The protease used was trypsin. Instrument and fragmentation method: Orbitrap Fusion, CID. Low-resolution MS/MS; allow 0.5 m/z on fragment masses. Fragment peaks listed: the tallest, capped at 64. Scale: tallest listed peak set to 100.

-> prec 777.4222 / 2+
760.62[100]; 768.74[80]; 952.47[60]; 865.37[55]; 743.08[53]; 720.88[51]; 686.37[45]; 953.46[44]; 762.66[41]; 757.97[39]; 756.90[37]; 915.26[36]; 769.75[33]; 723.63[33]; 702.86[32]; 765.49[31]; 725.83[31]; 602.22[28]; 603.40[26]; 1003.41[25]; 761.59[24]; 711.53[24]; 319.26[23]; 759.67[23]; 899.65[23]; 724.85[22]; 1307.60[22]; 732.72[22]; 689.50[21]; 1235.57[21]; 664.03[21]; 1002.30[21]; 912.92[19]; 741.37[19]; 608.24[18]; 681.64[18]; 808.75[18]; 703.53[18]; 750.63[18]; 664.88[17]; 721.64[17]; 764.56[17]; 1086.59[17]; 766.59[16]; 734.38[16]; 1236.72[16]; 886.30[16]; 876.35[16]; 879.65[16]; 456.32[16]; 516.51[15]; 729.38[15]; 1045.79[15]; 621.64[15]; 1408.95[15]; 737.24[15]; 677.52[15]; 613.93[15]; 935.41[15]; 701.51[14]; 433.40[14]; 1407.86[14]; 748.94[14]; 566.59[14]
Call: RYLSTIMSPWATK
Reliability: confident, 99%
Not ruled out: none
PTMs: none
Cleavages seen: 5 of 12
Observed mass: 1552.830 Da
Peaks accounted for:
y3: 319.26
b3 or b7++: 433.40
y5: 602.22
y6: 689.50
b6: 734.38
precursor-H2O++: 768.74
b7: 865.37
b8-NH3: 935.41
b8: 952.47
b8 13C: 953.46
b10: 1235.57
b10 13C: 1236.72
b12: 1407.86
b12 13C: 1408.95